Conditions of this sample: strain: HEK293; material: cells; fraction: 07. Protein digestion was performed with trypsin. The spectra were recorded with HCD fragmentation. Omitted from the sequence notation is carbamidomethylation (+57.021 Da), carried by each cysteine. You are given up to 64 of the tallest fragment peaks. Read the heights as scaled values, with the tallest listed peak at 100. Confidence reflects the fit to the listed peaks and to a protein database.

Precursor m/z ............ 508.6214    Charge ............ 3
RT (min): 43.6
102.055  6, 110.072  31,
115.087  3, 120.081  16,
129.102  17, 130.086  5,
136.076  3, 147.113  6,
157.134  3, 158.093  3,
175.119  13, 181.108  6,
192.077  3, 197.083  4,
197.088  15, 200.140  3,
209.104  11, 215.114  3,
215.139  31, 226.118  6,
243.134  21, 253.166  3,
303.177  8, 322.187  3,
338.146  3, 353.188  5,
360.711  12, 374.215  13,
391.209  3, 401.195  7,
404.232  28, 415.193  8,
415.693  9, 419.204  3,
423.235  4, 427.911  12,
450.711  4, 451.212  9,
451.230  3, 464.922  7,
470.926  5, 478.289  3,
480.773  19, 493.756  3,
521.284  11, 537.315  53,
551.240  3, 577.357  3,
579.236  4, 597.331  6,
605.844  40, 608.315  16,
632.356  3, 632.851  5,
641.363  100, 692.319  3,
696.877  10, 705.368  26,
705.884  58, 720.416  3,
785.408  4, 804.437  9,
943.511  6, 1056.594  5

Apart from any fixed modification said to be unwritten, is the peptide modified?
Negative.

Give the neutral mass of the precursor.
1522.842 Da, i.e. (m/z − 1.00728) × 3.

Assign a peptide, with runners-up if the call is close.
LEAHIRVPSFAAGR
Certainty: confident

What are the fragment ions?
immonium E 102.055; immonium H 110.072; immonium F 120.081; y1-NH3 158.093; y1 175.119; internal-AH-CO 181.108; internal-AH 209.104; y2-NH3 215.114; a2 215.139; b4++ 226.118; b2 243.134; y3 303.177; internal-AHI 322.187; internal-EAH 338.146; y7++ 353.188; b6++ 360.711; y4 374.215; y11+++ 404.232; a4 423.235; y12+++ 427.911; b4 451.230; y13+++ 470.926; internal-AHIR 478.289; y9++ 480.773; y5 521.284; y10++ 537.315; y11-NH3++ 597.331; y11++ 605.844; y6 608.315; y12-H2O++ 632.356; y12-NH3++ 632.851; y12++ 641.363; y13-H2O++ 696.877; y7 705.368; y13++ 705.884; b6 720.416; y8 804.437; y9-NH3 943.511; y10-NH3 1056.594